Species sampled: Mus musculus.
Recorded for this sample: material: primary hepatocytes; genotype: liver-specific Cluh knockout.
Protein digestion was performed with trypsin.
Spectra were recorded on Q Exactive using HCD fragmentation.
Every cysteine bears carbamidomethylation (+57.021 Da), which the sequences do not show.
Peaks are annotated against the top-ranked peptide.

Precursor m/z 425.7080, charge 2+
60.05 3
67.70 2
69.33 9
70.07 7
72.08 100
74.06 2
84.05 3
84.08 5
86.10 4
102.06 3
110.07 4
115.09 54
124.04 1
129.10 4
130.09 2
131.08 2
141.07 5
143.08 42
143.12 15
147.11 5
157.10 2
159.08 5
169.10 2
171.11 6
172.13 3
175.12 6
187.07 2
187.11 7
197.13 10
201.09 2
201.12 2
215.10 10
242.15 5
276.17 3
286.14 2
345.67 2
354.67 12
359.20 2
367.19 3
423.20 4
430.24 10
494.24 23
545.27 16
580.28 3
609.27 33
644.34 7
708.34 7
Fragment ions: imm(V) at 72.08 | imm(T) at 74.06 | a2 at 115.09 | b2 at 143.08 | internal AV-CO at 143.12 | internal DA-CO at 159.08 | internal AV at 171.11 | y1 at 175.12 | internal DA at 187.07 | internal VD-CO at 187.11 | internal VD at 215.10 | b3 at 242.15 | y2 at 276.17 | internal AVD at 286.14 | y6-H2O++ at 345.67 | y6++ at 354.67 | y3-CH4SO at 359.20 | y3 at 423.20 | y4-CH4SO at 430.24 | y4 at 494.24 | y5-CH4SO at 545.27 | y5 at 609.27 | y6-CH4SO at 644.34 | y6 at 708.34
Suggested sequence: AAVDAM[Oxidation]TR
Match probability: 0.99
Runners-up: none found
Elemental formula: C33H59N11O13S | Explained intensity: 81% | Protein's organism: Mus musculus